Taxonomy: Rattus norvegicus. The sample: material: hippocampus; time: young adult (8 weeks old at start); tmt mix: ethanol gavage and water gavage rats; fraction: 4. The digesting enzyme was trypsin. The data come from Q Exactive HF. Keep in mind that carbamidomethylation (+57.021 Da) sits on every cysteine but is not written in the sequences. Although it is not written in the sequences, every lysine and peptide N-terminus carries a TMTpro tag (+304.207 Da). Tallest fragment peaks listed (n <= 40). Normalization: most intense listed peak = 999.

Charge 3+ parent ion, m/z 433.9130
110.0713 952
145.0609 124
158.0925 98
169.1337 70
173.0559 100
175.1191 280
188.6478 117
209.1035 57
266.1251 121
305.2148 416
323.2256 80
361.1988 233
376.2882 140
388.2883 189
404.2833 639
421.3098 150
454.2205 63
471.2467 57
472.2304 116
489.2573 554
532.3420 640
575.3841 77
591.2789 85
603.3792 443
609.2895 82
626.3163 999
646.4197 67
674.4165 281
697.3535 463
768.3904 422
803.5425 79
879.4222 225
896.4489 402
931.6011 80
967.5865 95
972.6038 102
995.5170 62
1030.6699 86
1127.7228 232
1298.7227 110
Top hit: VQAAHQWR [0.99]
Chemical formula: C52[13C]7H91N17[15N]2O14; Calculated mass: 1298.7168 Da; Share of listed intensity explained: 81%; Bonds covered: 7 of 7; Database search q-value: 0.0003; Protein: Voltage-dependent calcium channel subunit alpha-2/delta-1 (Cacna2d1, P54290); Location: 107-114; Taxon: Rattus norvegicus; Measured neutral mass: 1298.717 Da; Order taken from the database: none
Peak annotations: H immonium at 110.0713 | y1-NH3 at 158.0925 | y1 at 175.1191 | int(AH) at 209.1035 | int(HQ) at 266.1251 | cleaved tag at 305.2148 | y2 at 361.1988 | a1 at 376.2882 | b1 at 404.2833 | y3-H2O at 471.2467 | y3-NH3 at 472.2304 | y3 at 489.2573 | b2 at 532.3420 | a3 at 575.3841 | b3 at 603.3792 | y4-NH3 at 609.2895 | y4 at 626.3163 | a4 at 646.4197 | b4 at 674.4165 | y5 at 697.3535 | y6 at 768.3904 | y7-NH3 at 879.4222 | y7 at 896.4489